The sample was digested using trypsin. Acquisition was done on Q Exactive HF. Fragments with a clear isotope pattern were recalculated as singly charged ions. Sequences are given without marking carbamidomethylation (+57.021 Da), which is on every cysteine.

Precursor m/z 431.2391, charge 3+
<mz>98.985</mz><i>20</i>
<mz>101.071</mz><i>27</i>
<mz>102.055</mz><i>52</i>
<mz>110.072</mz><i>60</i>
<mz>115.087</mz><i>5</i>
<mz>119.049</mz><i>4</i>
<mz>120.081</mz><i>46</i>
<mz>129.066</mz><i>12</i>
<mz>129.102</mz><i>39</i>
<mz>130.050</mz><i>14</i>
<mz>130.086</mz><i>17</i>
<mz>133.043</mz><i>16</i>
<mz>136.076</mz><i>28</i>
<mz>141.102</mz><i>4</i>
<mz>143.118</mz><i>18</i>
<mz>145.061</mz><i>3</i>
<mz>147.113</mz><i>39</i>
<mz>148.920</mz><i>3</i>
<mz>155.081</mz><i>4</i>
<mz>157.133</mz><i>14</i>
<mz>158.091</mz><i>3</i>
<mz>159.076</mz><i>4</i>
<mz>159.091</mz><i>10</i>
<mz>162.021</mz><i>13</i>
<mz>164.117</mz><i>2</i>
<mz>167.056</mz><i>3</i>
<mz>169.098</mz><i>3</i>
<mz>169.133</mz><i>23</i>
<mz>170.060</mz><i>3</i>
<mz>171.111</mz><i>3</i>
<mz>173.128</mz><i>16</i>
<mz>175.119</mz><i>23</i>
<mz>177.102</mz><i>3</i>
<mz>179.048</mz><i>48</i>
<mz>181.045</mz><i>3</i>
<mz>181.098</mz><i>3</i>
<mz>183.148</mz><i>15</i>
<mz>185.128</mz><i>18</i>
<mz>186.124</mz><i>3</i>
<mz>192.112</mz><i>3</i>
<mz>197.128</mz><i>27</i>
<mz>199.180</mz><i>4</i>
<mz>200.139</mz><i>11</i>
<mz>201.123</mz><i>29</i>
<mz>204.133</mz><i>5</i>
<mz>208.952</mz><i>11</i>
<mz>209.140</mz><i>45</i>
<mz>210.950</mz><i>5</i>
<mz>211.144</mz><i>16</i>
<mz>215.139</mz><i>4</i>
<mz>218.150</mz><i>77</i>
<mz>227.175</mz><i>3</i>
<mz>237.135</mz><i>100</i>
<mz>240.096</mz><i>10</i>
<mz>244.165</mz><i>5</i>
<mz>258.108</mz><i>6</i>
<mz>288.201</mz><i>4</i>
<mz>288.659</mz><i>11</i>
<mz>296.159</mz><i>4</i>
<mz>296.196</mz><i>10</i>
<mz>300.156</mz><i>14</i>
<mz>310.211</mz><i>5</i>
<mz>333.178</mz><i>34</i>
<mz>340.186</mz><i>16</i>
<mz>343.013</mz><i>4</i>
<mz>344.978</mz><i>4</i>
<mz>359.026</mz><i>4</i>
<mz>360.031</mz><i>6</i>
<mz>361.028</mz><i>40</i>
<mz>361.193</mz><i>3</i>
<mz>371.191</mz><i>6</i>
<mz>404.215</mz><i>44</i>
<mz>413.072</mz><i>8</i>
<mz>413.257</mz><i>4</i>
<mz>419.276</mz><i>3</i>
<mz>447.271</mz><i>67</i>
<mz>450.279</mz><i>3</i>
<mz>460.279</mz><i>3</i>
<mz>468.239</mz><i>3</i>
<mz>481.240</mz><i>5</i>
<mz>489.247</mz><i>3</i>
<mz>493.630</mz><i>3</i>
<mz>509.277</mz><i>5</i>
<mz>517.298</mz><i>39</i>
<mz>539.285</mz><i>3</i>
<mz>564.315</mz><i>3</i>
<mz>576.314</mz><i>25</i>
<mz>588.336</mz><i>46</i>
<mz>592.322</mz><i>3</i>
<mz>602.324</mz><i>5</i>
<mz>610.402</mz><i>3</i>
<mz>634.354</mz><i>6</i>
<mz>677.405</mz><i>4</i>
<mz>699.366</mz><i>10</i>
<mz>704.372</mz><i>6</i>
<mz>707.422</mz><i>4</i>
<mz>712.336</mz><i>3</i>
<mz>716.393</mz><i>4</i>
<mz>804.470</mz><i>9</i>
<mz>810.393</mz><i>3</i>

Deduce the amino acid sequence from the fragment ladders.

With a charge of 3+, the precursor at m/z 431.2391 amounts to 1290.695 Da as a neutral molecule.

Series: y; read from: C-terminus; start: water plus a proton (19.018):
y1 147.113: +128.095 = K
y2 218.150: +71.037 = A
y3 333.178: +115.028 = D
y4 404.215: +71.037 = A
y5 517.298: +113.083 = L/I
y6 588.336: +71.038 = A
y7 716.393: +128.057 = Q
From the last y ion up to MH+: 575.31 = an unresolved gap

Starting from a proton (1.007), the b series reads from the N-terminus:
b2 237.135: +236.128 = possibly H + V (order not shown)
b4 447.271: +210.136 = possibly L/I + P (order not shown)
b5 576.314: +129.043 = E
b6 704.372: +128.058 = Q

Result: [236.128][210.136]EQALADAK, incomplete where a mass is shown. Each L may be isoleucine.

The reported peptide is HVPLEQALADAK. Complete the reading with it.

236.128 Da is HV, whose residues add up to 236.127.
210.136 Da is PL, whose residues add up to 210.137.
Whole peptide: calculated 1290.693 Da, measured 1290.695.

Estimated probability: 0.99
Ions assigned:
101.07	imm Q
102.06	imm E
110.07	imm H
129.10	y1-H2O
130.09	y1-NH3
147.11	y1
157.13	int(AL-CO)
169.13	int(VP-CO)
183.15	int(PL-CO)
185.13	int(AL)
197.13	int(VP)
200.14	y2-H2O
201.12	y2-NH3
209.14	a2
211.14	int(PL)
218.15	y2
237.14	b2
240.10	int(EQ-H2O)
258.11	int(EQ)
288.66	b5^2
300.16	int(LAD)
310.21	int(VPL)
333.18	y3
340.19	int(PLE)
371.19	int(LEQ)
404.22	y4
419.28	a4
447.27	b4
517.30	y5
539.29	int(PLEQA)
576.31	b5
588.34	y6
699.37	y7-NH3
704.37	b6
716.39	y7